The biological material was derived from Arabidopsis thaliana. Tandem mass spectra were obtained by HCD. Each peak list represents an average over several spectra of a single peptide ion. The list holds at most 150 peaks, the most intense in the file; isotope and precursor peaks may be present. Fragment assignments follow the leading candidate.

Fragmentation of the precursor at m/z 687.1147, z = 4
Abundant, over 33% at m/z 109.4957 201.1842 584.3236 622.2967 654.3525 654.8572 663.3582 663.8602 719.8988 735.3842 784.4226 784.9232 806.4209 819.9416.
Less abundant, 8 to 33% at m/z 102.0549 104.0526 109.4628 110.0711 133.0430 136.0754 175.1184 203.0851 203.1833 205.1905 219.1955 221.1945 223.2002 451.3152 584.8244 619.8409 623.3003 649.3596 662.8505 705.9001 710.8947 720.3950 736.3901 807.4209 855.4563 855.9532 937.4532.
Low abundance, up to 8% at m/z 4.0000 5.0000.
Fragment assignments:
- 175.12: y1
- 622.30: y5
- 735.38: y6
- 806.42: y7
- 937.45: y8
- 584.32: b5^2
- 619.84: b6^2
- 663.36: b7^2
- 719.90: b8^2
- 784.42: b9^2
- 819.94: b10^2
- 855.46: b11^2
- 654.35: b7-18^2
- 710.89: b8-18^2
- 203.09: int MA
- 102.05: imm E
- 104.05: imm M
- 133.04: imm C(cam)
- 584.82: b5^2 isotope
- 623.30: y5 isotope
- 654.86: b7-18^2 isotope
- 663.86: b7^2 isotope
- 720.40: b8^2 isotope
- 736.39: y6 isotope
- 784.92: b9^2 isotope
- 807.42: y7 isotope
- 855.95: b11^2 isotope
Potential peptides:
- [iTRAQ8plex]-EK[iTRAQ8plex]GEDASIEAAVMAISSC[Carbamidomethyl]LR, 99%
PTMs: an iTRAQ 8-plex tag on the N-terminus, an iTRAQ 8-plex tag on K2 and carbamidomethylation on C18; Protein: Thylakoid lumenal 15.0 kDa protein 2, chloroplastic (At5g52970, Q9LVV5); Protein positions: 192-211; Species: Arabidopsis thaliana; Residues whose order the peaks leave open: E1-D5, S16-L19